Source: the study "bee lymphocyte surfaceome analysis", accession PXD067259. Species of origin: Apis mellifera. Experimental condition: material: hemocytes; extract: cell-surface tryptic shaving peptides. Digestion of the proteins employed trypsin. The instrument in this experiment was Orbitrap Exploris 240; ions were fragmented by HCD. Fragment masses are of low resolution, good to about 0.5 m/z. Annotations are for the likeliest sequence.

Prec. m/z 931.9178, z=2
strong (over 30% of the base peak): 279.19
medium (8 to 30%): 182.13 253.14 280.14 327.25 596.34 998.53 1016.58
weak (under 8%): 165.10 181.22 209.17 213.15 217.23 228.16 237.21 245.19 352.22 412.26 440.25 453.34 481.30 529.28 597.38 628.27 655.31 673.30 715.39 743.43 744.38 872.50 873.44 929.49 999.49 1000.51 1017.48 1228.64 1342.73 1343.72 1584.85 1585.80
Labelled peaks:
182.13,y1
279.19,y2
245.19,b2
481.30,b4
596.34,b5
743.43,b6
872.50,b7
929.49,b8
1016.58,b9
1228.64,b11
1342.73,b12
1584.85,b14
165.10,y1-17
228.16,b2-17
327.25,b3-17
998.53,b9-18
217.23,a2
453.34,a4
715.39,a6
597.38,b5 isotope
873.44,b7 isotope
1017.48,b9 isotope
1343.72,b12 isotope
1585.80,b14 isotope
Assignment: MIVHDFEGSPDNLEPY
Match probability: 0.99
Mods: none
Elemental formula: C83H119N19O28S
Theoretical neutral mass: 1861.8193 Da
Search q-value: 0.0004
Protein: T-complex protein 1 subunit epsilon (409825, A0A7M7R401)
Location: 151-166
Neutral mass: 1861.821 Da
Termini: one end was not made by the enzyme
Order not shown by the fragments: M1-I2, V3-H4, P10-D11, L13-E14